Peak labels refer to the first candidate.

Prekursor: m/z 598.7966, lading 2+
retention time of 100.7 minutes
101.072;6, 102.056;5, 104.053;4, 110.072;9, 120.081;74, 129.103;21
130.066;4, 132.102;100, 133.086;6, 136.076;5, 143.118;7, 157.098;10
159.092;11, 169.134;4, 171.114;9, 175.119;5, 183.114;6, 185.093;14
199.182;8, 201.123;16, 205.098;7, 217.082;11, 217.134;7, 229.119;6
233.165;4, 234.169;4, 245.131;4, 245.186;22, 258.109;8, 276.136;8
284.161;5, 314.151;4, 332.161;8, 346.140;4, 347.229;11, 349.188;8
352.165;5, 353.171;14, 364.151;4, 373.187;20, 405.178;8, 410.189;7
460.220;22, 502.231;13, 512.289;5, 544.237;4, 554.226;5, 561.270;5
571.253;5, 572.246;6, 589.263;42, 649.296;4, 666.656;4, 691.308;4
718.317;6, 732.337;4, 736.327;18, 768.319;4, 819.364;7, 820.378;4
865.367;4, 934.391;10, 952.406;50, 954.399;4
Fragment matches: y1 +L = 132.10, y2 +L = 245.19, b2 +SP = 185.09, b3 +F = 332.16, b4 +Q = 460.22, b5 +E = 589.26, b6 +F = 736.33, b8 +TD = 952.41, b3-H2O = 314.15, b5-H2O = 571.25, b6-H2O = 718.32, b7-H2O = 819.36, b8-H2O = 934.39, a2 = 157.10, a5 = 561.27, internal DL-CO = 201.12, internal TD = 217.08, internal PF-CO = 217.13, internal DL = 229.12, internal PF = 245.13, internal QE = 258.11, internal FQ = 276.14, internal FTD-H2O = 346.14, internal FTD = 364.15, internal PFQ = 373.19, internal FQE = 405.18, internal PFQE = 502.23, internal PFQEF = 649.30, Q immonium = 101.07, E immonium = 102.06, F immonium = 120.08
Rank 1: SPFQEFTDLL (confidence 99%)
Mods: none | Mass error: +2.1 ppm | Explained intensity: 71% | Bonds covered: 7 of 9 | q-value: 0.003 | Neutral mass: 1195.579 Da

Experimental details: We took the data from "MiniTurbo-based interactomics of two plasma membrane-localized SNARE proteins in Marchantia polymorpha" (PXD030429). Species of origin: Marchantia polymorpha. Enzyme used for proteolysis: trypsin. MS2 spectra: HCD, acquired on Q Exactive.